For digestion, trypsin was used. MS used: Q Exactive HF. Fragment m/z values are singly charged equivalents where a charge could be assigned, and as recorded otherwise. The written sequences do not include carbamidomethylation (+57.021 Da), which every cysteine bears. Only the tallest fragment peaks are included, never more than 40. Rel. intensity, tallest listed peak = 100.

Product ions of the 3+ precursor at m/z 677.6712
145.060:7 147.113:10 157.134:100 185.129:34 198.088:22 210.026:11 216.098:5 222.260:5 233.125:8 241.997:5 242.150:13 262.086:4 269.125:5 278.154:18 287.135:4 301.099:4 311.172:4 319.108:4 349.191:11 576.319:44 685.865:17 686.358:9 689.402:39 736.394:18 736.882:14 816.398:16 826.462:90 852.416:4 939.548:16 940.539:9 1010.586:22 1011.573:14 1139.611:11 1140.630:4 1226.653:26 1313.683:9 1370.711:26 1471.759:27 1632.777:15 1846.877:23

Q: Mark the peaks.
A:
147.113  y1
278.154  y2
349.191  y3
576.319  y6
689.402  y7
826.462  y8
939.548  y9
1010.586  y10
1226.653  y12
1313.683  y13
1370.711  y14
685.865  y14++
1471.759  y15
816.398  y16++
1846.877  y19
185.129  b2
242.150  b3
311.172  b4-H2O
157.134  a2
145.060  internal GS
198.088  internal GSA-H2O
216.098  internal GSA
262.086  internal CT
301.099  internal SAC-H2O
319.108  internal SAC

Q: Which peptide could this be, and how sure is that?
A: AIGSACTGSSEAIHLGGLAMK
Confidence: 99%
Alternative assignments: nothing close